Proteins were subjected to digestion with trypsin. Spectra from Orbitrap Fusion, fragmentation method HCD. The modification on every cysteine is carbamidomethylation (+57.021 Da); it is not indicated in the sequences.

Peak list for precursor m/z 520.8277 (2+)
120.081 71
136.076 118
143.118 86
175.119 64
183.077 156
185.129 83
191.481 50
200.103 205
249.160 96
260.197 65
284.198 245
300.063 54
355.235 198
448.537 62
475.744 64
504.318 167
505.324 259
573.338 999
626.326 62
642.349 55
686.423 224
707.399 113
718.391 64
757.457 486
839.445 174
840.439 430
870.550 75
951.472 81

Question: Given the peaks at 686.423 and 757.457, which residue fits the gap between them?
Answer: For a gap of 71.034, the match is alanine (A), with residue mass 71.037.

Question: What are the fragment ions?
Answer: {"y5": 573.338, "y7": 757.457, "b3": 284.198, "y6": 686.423, "b4": 355.235, "a2": 143.118, "IA internal": 185.129, "y8": 870.550, "y1": 175.119}

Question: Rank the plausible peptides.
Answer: GLIAIPTSIR
ID confidence: 0.99

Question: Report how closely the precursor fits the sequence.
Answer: m/z (calc) = 520.8268; error = +1.8 ppm.

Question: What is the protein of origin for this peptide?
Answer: SpoVT-AbrB domain-containing protein (FEAC_06610, A0A0D8FYM9), residues 14 to 23.

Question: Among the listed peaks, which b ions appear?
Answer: b3 and b4.

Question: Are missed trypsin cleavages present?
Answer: Zero missed sites.